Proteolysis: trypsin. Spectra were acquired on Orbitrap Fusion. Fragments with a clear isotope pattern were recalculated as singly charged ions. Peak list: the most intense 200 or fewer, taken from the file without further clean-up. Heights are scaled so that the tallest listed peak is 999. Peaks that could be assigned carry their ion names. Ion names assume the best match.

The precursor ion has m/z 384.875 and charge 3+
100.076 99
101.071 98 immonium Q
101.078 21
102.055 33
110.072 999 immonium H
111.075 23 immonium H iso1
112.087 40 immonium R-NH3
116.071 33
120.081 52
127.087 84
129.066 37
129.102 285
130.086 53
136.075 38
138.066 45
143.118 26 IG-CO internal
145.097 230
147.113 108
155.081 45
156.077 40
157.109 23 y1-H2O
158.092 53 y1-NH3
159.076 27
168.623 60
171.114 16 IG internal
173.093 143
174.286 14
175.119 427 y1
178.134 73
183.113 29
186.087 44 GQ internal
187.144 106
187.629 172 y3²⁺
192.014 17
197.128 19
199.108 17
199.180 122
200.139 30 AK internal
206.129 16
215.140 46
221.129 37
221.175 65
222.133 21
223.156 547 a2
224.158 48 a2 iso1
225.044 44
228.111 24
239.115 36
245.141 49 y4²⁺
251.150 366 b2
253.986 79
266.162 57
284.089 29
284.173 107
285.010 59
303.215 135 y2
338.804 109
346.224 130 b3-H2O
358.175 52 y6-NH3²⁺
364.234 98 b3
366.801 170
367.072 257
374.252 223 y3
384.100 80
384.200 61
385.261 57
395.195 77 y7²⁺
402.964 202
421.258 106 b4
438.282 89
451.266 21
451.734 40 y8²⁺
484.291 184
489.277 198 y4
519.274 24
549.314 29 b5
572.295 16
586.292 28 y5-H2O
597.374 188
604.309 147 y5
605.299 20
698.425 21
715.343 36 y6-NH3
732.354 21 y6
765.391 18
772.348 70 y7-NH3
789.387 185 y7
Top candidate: HIIGQDDAKR, firm
PTMs: none; Share of listed intensity explained: 53%; Bonds covered: 8 of 9; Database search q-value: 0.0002; Measured neutral mass: 1151.603 Da